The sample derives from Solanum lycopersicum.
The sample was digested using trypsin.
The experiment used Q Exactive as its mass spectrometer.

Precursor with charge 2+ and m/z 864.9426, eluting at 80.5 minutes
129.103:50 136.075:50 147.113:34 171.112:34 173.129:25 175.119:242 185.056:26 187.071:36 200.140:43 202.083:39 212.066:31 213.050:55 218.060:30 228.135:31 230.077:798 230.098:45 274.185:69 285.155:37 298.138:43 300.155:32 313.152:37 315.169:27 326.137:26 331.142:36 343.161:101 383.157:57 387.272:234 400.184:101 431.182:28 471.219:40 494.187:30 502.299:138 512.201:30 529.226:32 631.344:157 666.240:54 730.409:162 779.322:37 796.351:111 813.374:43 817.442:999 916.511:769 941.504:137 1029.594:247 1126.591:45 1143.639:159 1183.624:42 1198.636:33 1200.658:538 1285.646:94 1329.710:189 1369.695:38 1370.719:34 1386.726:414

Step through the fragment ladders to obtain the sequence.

Precursor at m/z 864.9426 and 2+, hence neutral mass 1727.871 Da.

y fragments, read from the C-terminus, starting with one water and one proton (19.018):
y1 175.119: +156.101 = R
y2 274.185: +99.066 = V
y3 387.272: +113.087 = L/I
y4 502.299: +115.027 = D
y5 631.344: +129.045 = E
y6 730.409: +99.065 = V
y7 817.442: +87.033 = S
y8 916.511: +99.069 = V
y9 1029.594: +113.083 = L/I
y10 1143.639: +114.045 = N
y11 1200.658: +57.019 = G
y12 1329.710: +129.052 = E
y13 1386.726: +57.016 = G
Between the last y ion and the whole peptide (MH+): 342.15 = residues left unassigned

We read the b series from the N-terminus, starting from a proton (1.007):
b2 230.077: +229.070 = possibly D + N (order not shown)
b3 343.161: +113.084 = L/I
b4 400.184: +57.023 = G
b5 529.226: +129.042 = E
b? 813.374: +284.148 = possibly Q + R (order not shown)

Putting the steps together: <gap 229.070>LGEGNLVSVEDLVR. This is not a full sequence. Each L may be isoleucine.

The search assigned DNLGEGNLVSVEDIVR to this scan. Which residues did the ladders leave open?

229.070: DN, 229.070 by calculation
Its calculated mass is 1727.869 Da, and the precursor gives 1727.871.

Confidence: 0.99
Marked peaks:
int LG: 171.112
y1: 175.119
int GE: 187.071
int NL-CO: 200.140
a2: 202.083
b2-H2O: 212.066
b2-NH3: 213.050
int NL: 228.135
b2: 230.077
y2: 274.185
int NLG: 285.155
int LGE: 300.155
a3: 315.169
b3-NH3: 326.137
b3: 343.161
b4-NH3: 383.157
y3: 387.272
b4: 400.184
y4: 502.299
b5-NH3: 512.201
b5: 529.226
y5: 631.344
y6: 730.409
b8-NH3: 796.351
b8: 813.374
y7: 817.442
y8: 916.511
y9: 1029.594
y10: 1143.639
y11-NH3: 1183.624
y11: 1200.658
y12: 1329.710
y13-NH3: 1369.695
y13: 1386.726